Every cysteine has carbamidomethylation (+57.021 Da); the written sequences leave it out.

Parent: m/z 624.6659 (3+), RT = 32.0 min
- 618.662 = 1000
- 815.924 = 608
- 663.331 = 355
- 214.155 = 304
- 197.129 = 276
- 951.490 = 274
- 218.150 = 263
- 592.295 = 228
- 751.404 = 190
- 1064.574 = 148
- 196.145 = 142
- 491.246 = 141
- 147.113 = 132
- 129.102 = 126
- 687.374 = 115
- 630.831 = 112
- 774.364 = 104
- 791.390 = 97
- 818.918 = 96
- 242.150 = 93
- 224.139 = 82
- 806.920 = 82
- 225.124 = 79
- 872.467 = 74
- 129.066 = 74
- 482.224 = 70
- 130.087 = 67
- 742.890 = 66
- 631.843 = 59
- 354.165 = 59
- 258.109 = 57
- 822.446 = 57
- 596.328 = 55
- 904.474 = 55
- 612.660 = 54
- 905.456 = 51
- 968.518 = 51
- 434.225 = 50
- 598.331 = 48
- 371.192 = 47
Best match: QIEQIRAELQATGSEAK, probability 0.99
Modified residues: none; Calculated mass: 1870.9749 Da; Intensity explained: 89%; Backbone bonds with an ion: 13 of 16; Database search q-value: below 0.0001; From protein: DNA-directed RNA polymerase subunit beta' (rpoC, Q0K607); Protein positions: 198-214; Protein's organism: Cupriavidus necator
Explained peaks: 147.113 (y1), 218.150 (y2), 434.225 (y4), 491.246 (y5), 592.295 (y6), 663.331 (y7), 791.390 (y8), 904.474 (y9), 630.831 (y12 2+), 687.374 (y13 2+), 751.404 (y14 2+), 815.924 (y15 2+), 872.467 (y16 2+), 242.150 (b2), 371.192 (b3), 968.518 (b8), 129.102 (y1-H2O), 130.087 (y1-NH3), 774.364 (y8-NH3), 742.890 (y14-NH3 2+), 806.920 (y15-H2O 2+), 224.139 (b2-H2O), 225.124 (b2-NH3), 354.165 (b3-NH3), 482.224 (b4-NH3), 822.446 (b7-NH3), 951.490 (b8-NH3), 1064.574 (b9-NH3), 596.328 (b10-H2O 2+), 631.843 (b11-H2O 2+), 818.918 (b15-H2O 2+), 214.155 (a2), 618.662 (precursor-H2O 3+), 258.109 (internal EQ)

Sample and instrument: Sample: Cupriavidus necator H16. Protein cleavage by trypsin. Run on Q Exactive HF, fragmented with HCD.